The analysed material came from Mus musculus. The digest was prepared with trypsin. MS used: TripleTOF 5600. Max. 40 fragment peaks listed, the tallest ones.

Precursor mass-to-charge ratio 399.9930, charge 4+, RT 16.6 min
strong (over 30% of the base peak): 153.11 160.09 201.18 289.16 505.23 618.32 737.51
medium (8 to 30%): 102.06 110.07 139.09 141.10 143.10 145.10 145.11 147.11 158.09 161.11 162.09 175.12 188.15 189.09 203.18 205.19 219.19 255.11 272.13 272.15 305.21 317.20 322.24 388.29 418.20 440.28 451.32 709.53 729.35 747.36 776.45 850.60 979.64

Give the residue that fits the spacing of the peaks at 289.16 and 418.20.
The distance between the peaks is 129.04, which fits the residue mass of glutamate (E), 129.04.

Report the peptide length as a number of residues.
8 residues.

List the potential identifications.
* [+304.2054]-K[+304.2054]LELSENR 0.99

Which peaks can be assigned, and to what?
- 505.23: y4
- 737.51: b1
- 618.32: y5
- 289.16: y2
- 305.21: cleaved tag
- 979.64: b3
- 850.60: b2
- 175.12: y1
- 158.09: y1-NH3
- 272.13: y2-NH3
- 729.35: y6-H2O
- 418.20: y3
- 102.06: immonium E
- 747.36: y6

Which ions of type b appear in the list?
b1, b2 and b3.

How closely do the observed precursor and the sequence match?
Theoretical m/z = 399.9937, thus error = -1.7 ppm.